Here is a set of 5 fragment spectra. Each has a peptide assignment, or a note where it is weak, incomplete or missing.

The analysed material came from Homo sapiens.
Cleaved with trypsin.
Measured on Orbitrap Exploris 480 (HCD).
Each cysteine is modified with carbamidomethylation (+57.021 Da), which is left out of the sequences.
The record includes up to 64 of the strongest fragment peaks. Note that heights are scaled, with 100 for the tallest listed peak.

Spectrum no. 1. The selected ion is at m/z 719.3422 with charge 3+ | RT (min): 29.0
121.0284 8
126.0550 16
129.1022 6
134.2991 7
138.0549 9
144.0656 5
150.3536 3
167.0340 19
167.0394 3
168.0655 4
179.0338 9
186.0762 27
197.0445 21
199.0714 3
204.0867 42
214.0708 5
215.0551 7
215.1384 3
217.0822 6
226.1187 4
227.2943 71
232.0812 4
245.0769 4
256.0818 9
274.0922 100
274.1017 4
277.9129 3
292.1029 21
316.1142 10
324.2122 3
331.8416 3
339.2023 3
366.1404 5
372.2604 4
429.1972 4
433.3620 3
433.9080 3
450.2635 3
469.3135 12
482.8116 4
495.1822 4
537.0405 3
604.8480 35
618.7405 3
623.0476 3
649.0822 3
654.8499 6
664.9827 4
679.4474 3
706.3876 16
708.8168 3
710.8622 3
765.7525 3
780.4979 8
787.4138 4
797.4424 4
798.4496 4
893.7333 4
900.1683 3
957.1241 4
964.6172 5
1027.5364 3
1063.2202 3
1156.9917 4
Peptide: DEAIT(O-HexNAc1Hex1NeuAc2)PLPPKK, probability 0.90
Mods: O-linked sugar of composition HexNAc1Hex1NeuAc2 on T5
Chemical formula: C91H150N16O43
Mass error: +0.2 ppm
Peak identities: y1-18 (129.1022), ox HexNAc fragment (138.0549), ox HexNAc fragment (144.0656), ox HexNAc-2H2O (168.0655), ox HexNAc-H2O (186.0762), ox HexNAc (204.0867), internal IT (215.1384), a2 (217.0822), b2 (245.0769), ox NeuAc-H2O (274.0922), ox NeuAc (292.1029), b3 (316.1142), ox HexHexNAc (366.1404), y3 (372.2604), b4 (429.1972), y4 (469.3135), y9^2+ (482.8116), Y0^2+ (604.8480), y6 (679.4474), Y1^2+ (706.3876), y7 (780.4979), y9 (964.6172)

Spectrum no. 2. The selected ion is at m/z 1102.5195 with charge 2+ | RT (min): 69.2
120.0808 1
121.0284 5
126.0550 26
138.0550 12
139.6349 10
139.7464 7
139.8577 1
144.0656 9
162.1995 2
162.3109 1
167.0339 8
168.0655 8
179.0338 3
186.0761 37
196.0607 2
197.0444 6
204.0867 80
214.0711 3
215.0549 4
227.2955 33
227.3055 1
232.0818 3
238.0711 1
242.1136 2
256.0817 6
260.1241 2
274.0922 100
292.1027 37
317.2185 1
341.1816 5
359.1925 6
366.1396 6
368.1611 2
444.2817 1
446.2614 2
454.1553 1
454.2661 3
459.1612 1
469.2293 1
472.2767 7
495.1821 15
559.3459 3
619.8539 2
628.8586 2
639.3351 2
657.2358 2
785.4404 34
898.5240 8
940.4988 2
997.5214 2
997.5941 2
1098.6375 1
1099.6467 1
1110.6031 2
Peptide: SATVIPEIEGIK plus O-linked sugar of composition HexNAc1Hex1NeuAc2 (+947.323 Da), site not determined, probability 0.90
Peak identities: ox HexNAc fragment (138.0550), ox HexNAc fragment (144.0656), ox HexNAc-2H2O (168.0655), ox HexNAc-H2O (186.0761), ox HexNAc (204.0867), b3-18 (242.1136), b3 (260.1241), ox NeuAc-H2O (274.0922), ox NeuAc (292.1027), y3 (317.2185), b4-18 (341.1816), b4 (359.1925), ox HexHexNAc (366.1396), a5 (444.2817), y4 (446.2614), b5-18 (454.2661), internal PEIE (469.2293), b5 (472.2767), y5 (559.3459), Y0^2+ (628.8586), internal PEIEGI (639.3351), ox HexHexNAcNeuAc (657.2358), y7 (785.4404), y8 (898.5240), b9 (940.4988), b10 (997.5214), y9 (997.5941), y10 (1098.6375), y10 isotope (1099.6467), b11 (1110.6031)

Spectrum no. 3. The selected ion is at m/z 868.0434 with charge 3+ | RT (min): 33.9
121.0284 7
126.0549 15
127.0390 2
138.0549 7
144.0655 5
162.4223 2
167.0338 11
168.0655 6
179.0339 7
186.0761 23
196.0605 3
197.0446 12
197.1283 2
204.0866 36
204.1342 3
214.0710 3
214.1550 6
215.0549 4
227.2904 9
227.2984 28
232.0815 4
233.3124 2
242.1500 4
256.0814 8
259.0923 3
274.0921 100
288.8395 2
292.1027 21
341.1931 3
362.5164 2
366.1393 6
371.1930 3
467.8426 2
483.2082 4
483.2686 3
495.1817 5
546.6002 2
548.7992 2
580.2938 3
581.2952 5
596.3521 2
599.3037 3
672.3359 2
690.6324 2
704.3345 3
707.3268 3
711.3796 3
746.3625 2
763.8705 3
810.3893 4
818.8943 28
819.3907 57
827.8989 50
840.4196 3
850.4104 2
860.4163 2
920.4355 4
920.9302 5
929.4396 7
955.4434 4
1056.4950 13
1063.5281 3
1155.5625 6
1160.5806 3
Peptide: QLEEVT(O-HexNAc1Hex1NeuAc2)DEDIAAHGK, probability 0.90
Mods: O-linked sugar of composition HexNAc1Hex1NeuAc2 on T6
Chemical formula: C105H168N22O54
Mass error: +0.3 ppm
Peak identities: ox HexNAc fragment (138.0549), ox HexNAc fragment (144.0655), ox HexNAc-2H2O (168.0655), ox HexNAc-H2O (186.0761), ox HexNAc (204.0866), y2 (204.1342), a2 (214.1550), b2 (242.1500), internal EE (259.0923), ox NeuAc-H2O (274.0921), ox NeuAc (292.1027), y3 (341.1931), ox HexHexNAc (366.1393), b3 (371.1930), b4-17 (483.2082), y5 (483.2686), b5-18 (581.2952), y6 (596.3521), b5 (599.3037), y13^2+ (707.3268), y7 (711.3796), y14^2+ (763.8705), Y0^2+ (827.8989), y8 (840.4196), Y1^2+ (929.4396), y9 (955.4434), y10 (1056.4950), y11 (1155.5625)

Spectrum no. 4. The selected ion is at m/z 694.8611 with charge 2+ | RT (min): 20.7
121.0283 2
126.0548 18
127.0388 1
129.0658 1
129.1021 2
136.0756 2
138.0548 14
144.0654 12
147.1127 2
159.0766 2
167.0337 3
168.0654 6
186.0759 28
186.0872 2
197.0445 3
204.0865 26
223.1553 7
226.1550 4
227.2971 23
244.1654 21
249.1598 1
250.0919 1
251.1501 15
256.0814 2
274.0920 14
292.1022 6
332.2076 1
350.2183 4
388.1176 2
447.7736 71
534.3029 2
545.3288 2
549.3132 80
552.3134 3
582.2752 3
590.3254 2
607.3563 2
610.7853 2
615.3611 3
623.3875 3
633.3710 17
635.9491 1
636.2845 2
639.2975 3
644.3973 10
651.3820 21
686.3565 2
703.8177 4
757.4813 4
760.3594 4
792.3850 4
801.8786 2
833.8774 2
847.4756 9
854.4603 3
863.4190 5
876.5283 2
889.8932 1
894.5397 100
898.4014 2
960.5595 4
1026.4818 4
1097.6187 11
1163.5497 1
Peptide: HLVTTVPK with O-linked sugar of composition HexNAc1NeuAc1 (+494.175 Da); the site is not settled, probability 0.90
Peak identities: y1-18 (129.1021), ox HexNAc fragment (138.0548), ox HexNAc fragment (144.0654), y1 (147.1127), ox HexNAc-2H2O (168.0654), ox HexNAc-H2O (186.0759), ox HexNAc (204.0865), a2 (223.1553), y2-18 (226.1550), y2 (244.1654), b2 (251.1501), ox NeuAc-H2O (274.0920), ox NeuAc (292.1022), b3-18 (332.2076), b3 (350.2183), Y0^2+ (447.7736), b5-18 (534.3029), y5 (545.3288), Y1^2+ (549.3132), b5 (552.3134), a6 (623.3875), b6-18 (633.3710), y6 (644.3973), b6 (651.3820), y7 (757.4813), Y0 (894.5397), Y1 (1097.6187)

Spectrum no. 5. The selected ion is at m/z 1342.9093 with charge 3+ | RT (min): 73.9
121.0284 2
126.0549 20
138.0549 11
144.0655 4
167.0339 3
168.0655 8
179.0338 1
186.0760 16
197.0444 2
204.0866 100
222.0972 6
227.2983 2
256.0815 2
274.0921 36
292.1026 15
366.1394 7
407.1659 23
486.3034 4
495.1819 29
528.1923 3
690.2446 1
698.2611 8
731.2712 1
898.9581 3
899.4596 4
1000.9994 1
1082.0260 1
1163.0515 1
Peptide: none found